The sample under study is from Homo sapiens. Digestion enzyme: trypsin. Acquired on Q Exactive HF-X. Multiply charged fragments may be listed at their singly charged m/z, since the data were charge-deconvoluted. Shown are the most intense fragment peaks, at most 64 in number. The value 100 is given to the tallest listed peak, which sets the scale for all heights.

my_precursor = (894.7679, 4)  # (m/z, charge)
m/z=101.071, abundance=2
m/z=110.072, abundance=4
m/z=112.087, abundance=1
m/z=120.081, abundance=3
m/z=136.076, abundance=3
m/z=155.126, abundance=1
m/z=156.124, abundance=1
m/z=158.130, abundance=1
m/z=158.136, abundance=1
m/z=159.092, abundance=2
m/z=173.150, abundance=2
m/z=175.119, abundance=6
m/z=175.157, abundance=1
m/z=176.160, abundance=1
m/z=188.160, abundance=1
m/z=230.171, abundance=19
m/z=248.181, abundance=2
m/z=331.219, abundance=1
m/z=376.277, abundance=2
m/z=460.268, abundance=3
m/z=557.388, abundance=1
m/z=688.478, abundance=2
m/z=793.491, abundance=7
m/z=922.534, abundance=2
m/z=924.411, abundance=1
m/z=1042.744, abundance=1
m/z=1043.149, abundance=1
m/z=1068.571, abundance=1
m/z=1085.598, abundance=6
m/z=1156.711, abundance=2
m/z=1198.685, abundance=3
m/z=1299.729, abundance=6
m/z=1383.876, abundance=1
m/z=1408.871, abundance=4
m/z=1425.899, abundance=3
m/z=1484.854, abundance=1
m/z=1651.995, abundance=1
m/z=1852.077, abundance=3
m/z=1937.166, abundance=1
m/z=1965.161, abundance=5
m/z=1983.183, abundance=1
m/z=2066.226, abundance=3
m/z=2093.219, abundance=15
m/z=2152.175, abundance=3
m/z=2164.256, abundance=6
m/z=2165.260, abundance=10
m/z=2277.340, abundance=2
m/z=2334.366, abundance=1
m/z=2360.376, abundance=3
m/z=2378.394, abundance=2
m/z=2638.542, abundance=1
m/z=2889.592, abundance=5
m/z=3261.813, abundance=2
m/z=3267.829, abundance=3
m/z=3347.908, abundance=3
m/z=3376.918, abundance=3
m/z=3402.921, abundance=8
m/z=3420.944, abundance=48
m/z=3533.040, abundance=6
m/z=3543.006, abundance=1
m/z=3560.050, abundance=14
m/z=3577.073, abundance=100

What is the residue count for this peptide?
26 residues in total.

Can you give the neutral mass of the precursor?
Take the m/z, subtract 1.00728, multiply what remains by 4, and you get 3575.042 Da.

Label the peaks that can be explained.
101.071 -> imm. Q; 112.087 -> imm. R-NH3; 120.081 -> imm. F; 136.076 -> imm. Y; 175.119 -> y1; 230.171 -> intact tag; 331.219 -> b1; 688.478 -> b2; 793.491 -> y5; 922.534 -> y6; 1068.571 -> y7-NH3; 1085.598 -> y7; 1156.711 -> b7; 1198.685 -> y8; 1299.729 -> y9; 1408.871 -> b9-NH3; 1425.899 -> b9; 1651.995 -> b11; 1852.077 -> b13; 1937.166 -> a14; 1965.161 -> b14; 2093.219 -> b15; 2164.256 -> b16; 2165.260 -> b16 13C; 2277.340 -> b17; 2360.376 -> b18-H2O; 2378.394 -> b18

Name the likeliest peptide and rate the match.
[TMT6plex]-TK[TMT6plex]PVTGNLRPEEALQALTIYEGK[TMT6plex]FGR (confidence 99%)

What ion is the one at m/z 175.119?
The identity of the m/z 175.119 peak is y1: the last residue (R), charge 1+.

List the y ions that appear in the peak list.
y1, y5, y6, y7, y8 and y9.

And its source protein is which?
Cytoplasmic dynein 1 heavy chain 1 (DYNC1H1, Q14204), residues 1264 to 1289.

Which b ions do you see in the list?
b1, b2, b7, b9, b11, b13, b14, b15, b16, b17 and b18.